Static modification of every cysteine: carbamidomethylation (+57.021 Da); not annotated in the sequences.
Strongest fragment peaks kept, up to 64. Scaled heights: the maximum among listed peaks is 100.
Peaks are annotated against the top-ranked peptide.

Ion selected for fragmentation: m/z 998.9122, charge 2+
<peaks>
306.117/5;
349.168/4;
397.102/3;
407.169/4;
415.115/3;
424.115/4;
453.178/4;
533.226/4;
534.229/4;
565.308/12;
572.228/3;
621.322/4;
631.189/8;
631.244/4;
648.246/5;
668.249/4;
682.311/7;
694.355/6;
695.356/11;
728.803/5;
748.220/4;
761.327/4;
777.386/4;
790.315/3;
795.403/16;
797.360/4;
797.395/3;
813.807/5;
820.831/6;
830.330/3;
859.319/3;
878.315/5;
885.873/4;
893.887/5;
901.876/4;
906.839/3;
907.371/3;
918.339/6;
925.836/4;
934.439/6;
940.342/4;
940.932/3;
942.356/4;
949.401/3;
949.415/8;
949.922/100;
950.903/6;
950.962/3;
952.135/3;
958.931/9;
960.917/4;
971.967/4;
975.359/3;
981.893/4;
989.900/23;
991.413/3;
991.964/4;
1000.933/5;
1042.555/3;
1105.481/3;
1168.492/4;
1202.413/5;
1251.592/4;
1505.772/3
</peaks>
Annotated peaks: 349.168 = y3 +DSK, 631.189 = y5 +S(ph)D, 859.319 = y7 +ID, 1202.413 = y10 +PMD, 813.807 = y14²⁺, 878.315 = y15²⁺ +E, 942.356 = y16²⁺ +K, 565.308 = b5, 694.355 = b6 +E, 795.403 = b7 +T, 1251.592 = b11, 925.836 = b16²⁺, 533.226 = y5-H3PO4, 648.246 = y6-H3PO4, 761.327 = y7-H3PO4, 777.386 = b7-H2O, 949.922 = parent-H3PO4²⁺, 989.900 = parent-H2O²⁺
Peptide: LKEGHETPMDIDS(ph)DDSK
How sure: 90%
Other possibilities: LKEGHETPMDIDSDDS(ph)K, 10%
Too few site-determining ions to place the modification firmly.
Molecular formula: C78H126N21O36PS
Theoretical neutral mass: 1995.8133 Da
Mass error: -1.7 ppm
Bonds covered: 11 of 16
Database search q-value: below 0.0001
From protein: E3 ubiquitin-protein ligase DTX3L (DTX3L, Q8TDB6)
Protein positions: 520-536
Organism: Homo sapiens
Measured neutral mass: 1995.810 Da
Stretches of unproven order: G4-H5, P8-D10, S13-D14, D15-S16

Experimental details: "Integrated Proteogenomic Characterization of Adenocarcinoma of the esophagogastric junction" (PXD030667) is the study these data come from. The biological source of the sample is Homo sapiens. Proteins were cut into peptides with trypsin. What were the spectra measured on? autoflex.